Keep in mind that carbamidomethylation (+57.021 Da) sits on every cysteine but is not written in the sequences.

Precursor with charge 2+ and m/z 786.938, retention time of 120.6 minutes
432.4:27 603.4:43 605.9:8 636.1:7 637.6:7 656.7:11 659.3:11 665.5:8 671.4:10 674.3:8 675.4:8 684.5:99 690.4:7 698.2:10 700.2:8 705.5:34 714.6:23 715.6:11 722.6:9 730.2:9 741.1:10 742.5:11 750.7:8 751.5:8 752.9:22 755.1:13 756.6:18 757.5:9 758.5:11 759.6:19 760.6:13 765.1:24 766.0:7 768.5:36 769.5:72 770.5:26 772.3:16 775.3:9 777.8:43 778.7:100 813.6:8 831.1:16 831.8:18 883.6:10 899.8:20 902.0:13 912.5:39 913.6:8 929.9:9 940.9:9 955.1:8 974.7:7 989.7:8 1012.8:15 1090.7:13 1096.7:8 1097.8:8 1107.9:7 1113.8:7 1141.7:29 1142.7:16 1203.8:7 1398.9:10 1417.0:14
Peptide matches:
1) RAAAITSDILESLGR (0.99)
Chemical formula: C66H117N21O23
Intensity explained: 29%
Precursor neutral mass: 1571.861 Da
Residues whose order the peaks leave open: D8-I9, S12-G14
Assigned peaks: 432.4: y4, 674.3: y6, 989.7: y9, 1090.7: y10, 1203.8: y11, 1417.0: y14, 671.4: b7, 899.8: b9, 1012.8: b10, 1141.7: b11, 1398.9: b14, 768.5: b8-H2O, 1113.8: a11, 769.5: b8-NH3 or y7-H2O, 777.8: p-H2O++, 1142.7: b11 13C

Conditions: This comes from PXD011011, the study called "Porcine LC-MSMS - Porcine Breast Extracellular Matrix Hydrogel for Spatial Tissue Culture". The sample was sourced from Sus scrofa domesticus. The enzyme used for digestion was trypsin. Instrument = LTQ Orbitrap Elite. The fragment scans are low resolution (about ±0.5 m/z).